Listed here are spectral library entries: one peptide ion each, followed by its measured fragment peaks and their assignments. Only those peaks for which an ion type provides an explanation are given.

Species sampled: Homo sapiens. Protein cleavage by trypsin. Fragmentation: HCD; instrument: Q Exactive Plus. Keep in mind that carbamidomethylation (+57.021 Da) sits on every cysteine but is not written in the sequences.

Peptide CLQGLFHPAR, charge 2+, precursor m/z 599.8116
```
[101.072,24] <Imm-Q>;
[110.072,49] <Imm-H>;
[112.087,5] <Imm-R-NH3>;
[120.081,42] <Imm-F>;
[133.043,31] <a1>;
[141.102,28] <internal PA-CO>;
[158.093,15] <y1-NH3>;
[169.097,24] <internal PA>;
[175.119,100] <y1>;
[246.127,96] <a2>;
[246.153,4] <y2>;
[274.122,26] <b2>;
[326.183,5] <y3-NH3>;
[343.208,49] <y3>;
[402.181,13] <b3>;
[454.744,13] <y8-NH3++>;
[459.201,6] <b4>;
[480.270,24] <y4>;
[591.298,4] <p-NH3++>;
[627.336,32] <y5>;
[740.423,4] <y6>;
[797.443,63] <y7>;
[908.471,6] <y8-NH3>;
[925.500,54] <y8>
```
Reliability: 99%

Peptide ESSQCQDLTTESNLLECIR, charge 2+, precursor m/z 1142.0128
```
[175.119,15] <y1>;
[288.201,11] <y2>;
[404.122,16] <internal CQD>;
[414.160,11] <b4-H2O>;
[448.232,39] <y3>;
[574.196,13] <b5-H2O>;
[577.274,49] <y4>;
[690.357,20] <y5>;
[803.441,10] <y6>;
[1004.511,43] <y8>;
[1133.558,37] <y9>;
[1234.603,57] <y10>;
[1335.646,100] <y11>;
[1563.753,20] <y13>;
[1851.852,14] <y15>
```
Reliability: 99%

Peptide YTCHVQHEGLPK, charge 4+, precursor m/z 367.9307
```
[101.072,2] <Imm-Q>;
[102.055,7] <Imm-E>;
[110.072,36] <Imm-H>;
[129.102,20] <y1-H2O>;
[130.087,8] <y1-NH3>;
[133.043,3] <Imm-C(cam)>;
[136.076,100] <Imm-Y>;
[147.113,14] <y1>;
[226.155,9] <y2-H2O>;
[227.138,1] <y2-NH3>;
[234.090,1] <internal TC-CO>;
[237.120,7] <a2>;
[244.166,37] <y2>;
[262.085,4] <internal TC>;
[265.118,2] <b2>;
[266.124,4] <internal QH>;
[298.097,4] <internal CH>;
[348.858,3] <y9+++>;
[365.195,1] <internal HVQ>;
[395.714,1] <y7-H2O++>;
[396.207,2] <y7-NH3++>;
[399.146,3] <internal TCH>;
[402.200,5] <y10+++>;
[414.270,5] <y4>;
[435.884,9] <y11+++>;
[463.703,1] <b7++>;
[498.211,3] <internal TCHV>;
[522.786,7] <y9++>;
[525.226,1] <internal CHVQ>;
[543.312,5] <y5>;
[556.734,2] <b9++>;
[602.796,3] <y10++>;
[680.374,2] <y6>;
[808.428,1] <y7>
```
Reliability: 99%

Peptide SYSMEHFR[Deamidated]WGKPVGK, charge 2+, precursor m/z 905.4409
```
[110.072,11] <Imm-H>;
[129.102,26] <y1-H2O>;
[136.075,4] <Imm-Y>;
[147.112,6] <y1>;
[159.091,3] <Imm-W>;
[169.133,14] <internal PV-CO>;
[186.124,14] <y2-H2O>;
[197.128,10] <internal PV>;
[204.134,37] <y2>;
[219.079,2] <internal SM>;
[223.108,29] <a2>;
[251.102,13] <b2>;
[254.148,5] <internal PVG>;
[267.107,2] <internal EH>;
[285.134,6] <internal HF>;
[303.203,11] <y3>;
[320.125,13] <b3-H2O>;
[338.135,13] <b3>;
[348.120,2] <internal SME>;
[372.204,8] <internal WGK>;
[382.245,10] <y4-H2O>;
[400.255,100] <y4>;
[451.164,2] <b4-H2O>;
[485.177,2] <internal SMEH>;
[528.345,7] <y5>;
[580.201,3] <b5-H2O>;
[585.378,14] <y6>;
[598.212,4] <b5>;
[606.829,4] <y10++>;
[707.282,10] <a6>;
[717.258,3] <b6-H2O>;
[735.276,21] <b6>;
[771.452,31] <y7>;
[771.871,5] <y13-NH3++>;
[780.388,3] <y13++>;
[854.343,7] <a7>;
[864.325,4] <b7-H2O>;
[882.343,19] <b7>;
[896.930,23] <p-NH3++>;
[911.503,2] <y8-NH3>;
[1022.410,8] <b8-NH3>;
[1039.412,4] <b8>;
[1058.568,2] <y9-NH3>;
[1075.589,4] <y9>;
[1195.624,2] <y10-NH3>;
[1208.470,3] <b9-NH3>;
[1212.647,4] <y10>;
[1225.506,4] <b9>;
[1265.485,3] <b10-NH3>;
[1282.523,1] <b10>;
[1410.615,2] <b11>
```
Reliability: 90%